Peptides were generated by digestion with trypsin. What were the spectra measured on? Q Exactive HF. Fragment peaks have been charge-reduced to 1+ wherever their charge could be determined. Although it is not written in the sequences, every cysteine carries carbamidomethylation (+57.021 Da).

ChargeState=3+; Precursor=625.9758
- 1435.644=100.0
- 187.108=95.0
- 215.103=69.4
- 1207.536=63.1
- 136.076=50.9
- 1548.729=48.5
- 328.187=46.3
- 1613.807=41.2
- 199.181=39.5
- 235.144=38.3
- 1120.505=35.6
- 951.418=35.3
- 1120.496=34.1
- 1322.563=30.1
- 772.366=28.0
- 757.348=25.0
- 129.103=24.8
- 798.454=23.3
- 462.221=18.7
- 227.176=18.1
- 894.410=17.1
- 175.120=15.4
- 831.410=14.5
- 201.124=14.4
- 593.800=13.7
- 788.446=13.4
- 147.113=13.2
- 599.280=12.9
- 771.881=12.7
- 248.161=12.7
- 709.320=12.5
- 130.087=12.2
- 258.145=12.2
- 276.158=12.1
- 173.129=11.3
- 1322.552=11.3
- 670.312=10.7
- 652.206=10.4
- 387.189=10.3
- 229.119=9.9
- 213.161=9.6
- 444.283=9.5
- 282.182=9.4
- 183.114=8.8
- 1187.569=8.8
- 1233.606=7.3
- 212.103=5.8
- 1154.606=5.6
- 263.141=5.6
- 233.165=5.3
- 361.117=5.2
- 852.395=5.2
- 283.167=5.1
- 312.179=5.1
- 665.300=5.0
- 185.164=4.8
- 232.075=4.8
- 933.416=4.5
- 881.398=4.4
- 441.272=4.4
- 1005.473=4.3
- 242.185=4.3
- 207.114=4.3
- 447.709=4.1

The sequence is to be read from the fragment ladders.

Given a precursor m/z of 625.9758 and a charge of 3+, the neutral mass equals 1874.906 Da.

The y-ion series, read from the C-terminus, with a start of 19.018 (water plus a proton):
y1 147.113: +128.095 = K
y2 276.158: +129.045 = E
y 462.221: +186.063 = a mass that would fit W, or A + D, or E + G
y 599.280: +137.059 = H
y 670.312: +71.032 = A
y 757.348: +87.036 = S
y 894.410: +137.062 = H
y 1120.505: +226.095 = a mass that would fit E + P
y 1207.536: +87.031 = S
y 1322.563: +115.027 = D
y 1435.644: +113.081 = L/I
y 1548.729: +113.085 = L/I
Delta (MH+ - last y): 327.18 = a gap (residues unknown)

Series: b; read from: N-terminus; start: a proton (1.007):
b2 215.103: +214.096 = a mass that would fit D + V
b3 328.187: +113.084 = L/I
b4 441.272: +113.085 = L/I

The steps fix [214.096]LLLDS[226.095]HSAH[186.063]EK, where a mass stands for residues that they leave open. Any L could be I.

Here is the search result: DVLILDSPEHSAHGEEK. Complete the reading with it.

214.096 = DV (calculated 214.095)
226.095 = PE (calculated 226.095)
186.063 = GE (calculated 186.064)
Peptide mass: 1874.901 Da (calculated).

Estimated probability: 99%
Labelled peaks: 129.10 y1-H2O+; 130.09 y1-NH3+; 147.11 y1+; 185.16 internal-VL-CO; 187.11 a2+; 199.18 internal-LI-CO; 201.12 internal-LD-CO; 213.16 internal-VL; 215.10 b2+; 227.18 internal-LI; 229.12 internal-LD; 258.15 y2-H2O+; 276.16 y2+; 328.19 b3+; 387.19 y3-H2O+; 441.27 b4+; 447.71 y8++; 462.22 y4+; 599.28 y5+; 670.31 y6+; 709.32 y13-H2O++; 757.35 y7+; 831.41 y15++; 894.41 y8+; 1120.51 y10+; 1207.54 y11+; 1322.56 y12+; 1435.64 y13+; 1548.73 y14+